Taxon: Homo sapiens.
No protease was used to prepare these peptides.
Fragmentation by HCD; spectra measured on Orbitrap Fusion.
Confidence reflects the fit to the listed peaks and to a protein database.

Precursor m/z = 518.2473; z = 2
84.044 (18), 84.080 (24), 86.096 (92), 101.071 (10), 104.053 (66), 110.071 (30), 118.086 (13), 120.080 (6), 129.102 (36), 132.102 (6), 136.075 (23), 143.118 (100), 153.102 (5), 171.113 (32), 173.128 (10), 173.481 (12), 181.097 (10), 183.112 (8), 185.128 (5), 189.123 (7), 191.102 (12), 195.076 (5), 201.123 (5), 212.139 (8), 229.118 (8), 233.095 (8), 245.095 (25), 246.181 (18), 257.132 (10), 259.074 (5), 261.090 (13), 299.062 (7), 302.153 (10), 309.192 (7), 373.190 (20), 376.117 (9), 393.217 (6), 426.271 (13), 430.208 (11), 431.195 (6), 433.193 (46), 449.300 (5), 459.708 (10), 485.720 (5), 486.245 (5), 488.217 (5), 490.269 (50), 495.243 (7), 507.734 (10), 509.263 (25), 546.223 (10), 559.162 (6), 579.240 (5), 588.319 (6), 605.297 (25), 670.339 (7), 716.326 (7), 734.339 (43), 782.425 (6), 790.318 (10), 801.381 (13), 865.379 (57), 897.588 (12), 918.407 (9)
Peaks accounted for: 84.044 = imm E-H2O; 84.080 = imm K-NH3; 86.096 = imm L/I; 104.053 = imm M; 118.086 = y1+; 143.118 = a2+; 153.102 = b2-H2O+; 171.113 = b2+; 233.095 = internal-ME-CO; 245.095 = internal-PM[Oxidation]; 246.181 = y2+; 261.090 = internal-ME; 302.153 = b3+; 373.190 = internal-PM[Oxidation]K; 376.117 = internal-MED; 393.217 = y3+; 426.271 = y4-CH4SO+; 431.195 = b4+; 433.193 = y7++; 459.708 = b8++; 486.245 = precursor-CH4SO++; 488.217 = internal-DPM[Oxidation]K; 490.269 = y4+; 546.223 = b5+; 605.297 = y5+; 670.339 = y6-CH4SO+; 716.326 = y6-H2O+; 734.339 = y6+; 790.318 = b7+; 801.381 = y7-CH4SO+; 865.379 = y7+; 918.407 = b8+
Best match: GLMEDPM[Oxidation]KV, 0.99
Mods: oxidation on M7 | Chemical formula: C43H74N10O15S2 | Monoisotopic mass: 1034.4777 Da | Error: +2.3 ppm | Cleavages seen: 7 of 8 | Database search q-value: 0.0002 | Protein match: Nuclear receptor corepressor 1 (NCOR1, O75376) | Residues: 422-430 | Organism: Homo sapiens | Order not fixed by the main ion series: G1-L2